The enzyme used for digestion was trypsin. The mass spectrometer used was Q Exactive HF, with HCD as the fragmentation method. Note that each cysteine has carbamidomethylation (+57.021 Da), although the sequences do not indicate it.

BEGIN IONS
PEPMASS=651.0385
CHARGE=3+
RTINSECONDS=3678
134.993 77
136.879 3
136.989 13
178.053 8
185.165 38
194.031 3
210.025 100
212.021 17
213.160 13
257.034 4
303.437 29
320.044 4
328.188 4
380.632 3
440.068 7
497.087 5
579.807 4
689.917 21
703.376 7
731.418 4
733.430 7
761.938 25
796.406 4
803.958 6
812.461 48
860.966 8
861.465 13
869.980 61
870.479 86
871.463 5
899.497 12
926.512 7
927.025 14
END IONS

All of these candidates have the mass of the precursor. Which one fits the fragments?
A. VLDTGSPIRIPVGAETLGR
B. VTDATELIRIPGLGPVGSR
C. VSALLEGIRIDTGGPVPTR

Best fit: A
The number of matched b and y ions is 10 for A, 1 for B and 1 for C.

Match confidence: confident
Annotation: 185.165 (a2) | 213.160 (b2) | 328.188 (b3) | 689.917 (y13 2+) | 703.376 (y7) | 733.430 (y14 2+) | 761.938 (y15 2+) | 812.461 (y16 2+) | 860.966 (y17-H2O 2+) | 861.465 (y17-NH3 2+) | 869.980 (y17 2+) | 870.479 (y17 2+ isotope) | 899.497 (y9) | 926.512 (y18 2+)